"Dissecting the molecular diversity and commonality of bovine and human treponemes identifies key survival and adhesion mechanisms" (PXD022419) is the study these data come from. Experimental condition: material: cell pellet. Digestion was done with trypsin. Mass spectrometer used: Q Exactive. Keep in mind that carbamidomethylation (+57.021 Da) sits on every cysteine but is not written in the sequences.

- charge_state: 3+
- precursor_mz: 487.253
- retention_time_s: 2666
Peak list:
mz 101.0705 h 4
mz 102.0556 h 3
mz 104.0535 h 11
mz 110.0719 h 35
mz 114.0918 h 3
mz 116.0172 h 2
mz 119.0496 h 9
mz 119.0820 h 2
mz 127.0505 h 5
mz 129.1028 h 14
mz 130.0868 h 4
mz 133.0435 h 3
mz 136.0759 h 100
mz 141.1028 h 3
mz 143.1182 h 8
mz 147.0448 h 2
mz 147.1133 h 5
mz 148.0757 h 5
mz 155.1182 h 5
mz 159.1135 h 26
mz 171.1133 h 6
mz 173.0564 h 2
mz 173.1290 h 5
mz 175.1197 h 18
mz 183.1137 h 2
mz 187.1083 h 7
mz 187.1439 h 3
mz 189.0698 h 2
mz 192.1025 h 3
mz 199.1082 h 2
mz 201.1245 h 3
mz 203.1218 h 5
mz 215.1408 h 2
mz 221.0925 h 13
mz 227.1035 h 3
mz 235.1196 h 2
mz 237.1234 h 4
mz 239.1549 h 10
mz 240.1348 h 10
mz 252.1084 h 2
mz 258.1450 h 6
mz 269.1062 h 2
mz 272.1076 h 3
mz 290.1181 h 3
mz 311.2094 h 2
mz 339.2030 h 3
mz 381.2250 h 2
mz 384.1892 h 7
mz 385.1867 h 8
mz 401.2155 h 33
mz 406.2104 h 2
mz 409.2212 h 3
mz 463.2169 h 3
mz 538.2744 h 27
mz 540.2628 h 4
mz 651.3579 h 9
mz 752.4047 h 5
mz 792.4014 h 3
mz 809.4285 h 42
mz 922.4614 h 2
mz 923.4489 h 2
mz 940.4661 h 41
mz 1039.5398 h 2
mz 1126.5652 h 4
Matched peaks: 175.1197 y_1; 401.2155 y_3; 538.2744 y_4; 651.3579 y_5; 752.4047 y_6; 809.4285 y_7; 940.4661 y_8; 1039.5398 y_9; 1126.5652 y_10; 221.0925 b_2; 922.4614 b_9; 384.1892 y_3-NH3; 192.1025 y_3-H2O++; 792.4014 y_7-NH3; 923.4489 y_8-NH3; 143.1182 internal GL-CO; 159.1135 internal SV-CO; 171.1133 internal GL; 173.1290 internal LS-CO; 183.1137 internal LS-H2O; 187.1083 internal SV; 187.1439 internal TI-CO; 189.0698 internal MG; 199.1082 internal PE-CO; 201.1245 internal LS; 215.1408 internal TI; 227.1035 internal PE; 235.1196 internal HP; 240.1348 internal GLS-H2O; 258.1450 internal GLS; 272.1076 internal MGT-H2O; 290.1181 internal MGT; 409.2212 internal GTIH; 102.0556 immonium E; 104.0535 immonium M; 110.0719 immonium H; 136.0759 immonium Y
Top hit: YGLSVMGTIHPER [firm]
Chemical formula: C64H102N18O19S
Monoisotopic mass: 1458.7289 Da
Intensity explained: 80%
Bonds covered: 10 of 12
Protein match: Selenide, water dikinase (selD, A0AA87NV01)
Protein positions: 155-167
Residues the ladder does not order: Y1-G2, P11-E12